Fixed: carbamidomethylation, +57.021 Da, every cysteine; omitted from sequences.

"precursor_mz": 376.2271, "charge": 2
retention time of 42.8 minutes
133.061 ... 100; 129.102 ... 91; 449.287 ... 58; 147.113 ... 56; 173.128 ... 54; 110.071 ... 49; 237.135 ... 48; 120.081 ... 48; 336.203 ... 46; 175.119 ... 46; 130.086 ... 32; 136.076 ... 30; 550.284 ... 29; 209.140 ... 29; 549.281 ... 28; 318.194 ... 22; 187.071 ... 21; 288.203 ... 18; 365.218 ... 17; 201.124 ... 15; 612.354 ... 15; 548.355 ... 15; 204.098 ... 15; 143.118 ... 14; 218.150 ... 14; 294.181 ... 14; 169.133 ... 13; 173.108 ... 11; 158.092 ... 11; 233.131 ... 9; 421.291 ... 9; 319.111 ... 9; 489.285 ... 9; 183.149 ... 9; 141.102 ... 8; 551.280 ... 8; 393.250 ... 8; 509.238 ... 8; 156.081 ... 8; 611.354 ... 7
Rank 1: HVVIVAN - 0.95
Modifications: none
Formula: C34H58N10O9
Explained intensity: 39%
Backbone bonds with an ion: 5 of 6
Measured neutral mass: 750.440 Da
Specificity: one end was not made by the enzyme
Order taken from the database: H1-V2
Peak identities:
m/z 133.061: y(1)
m/z 204.098: y(2)
m/z 237.135: b(2)
m/z 336.203: b(3)
m/z 449.287: b(4)
m/z 548.355: b(5)
m/z 187.071: y(2)-17
m/z 318.194: b(3)-18
m/z 209.140: a(2)
m/z 421.291: a(4)
m/z 110.071: Imm-H

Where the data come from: Protease used: trypsin. Fragmentation: HCD; instrument: Orbitrap Exploris 480.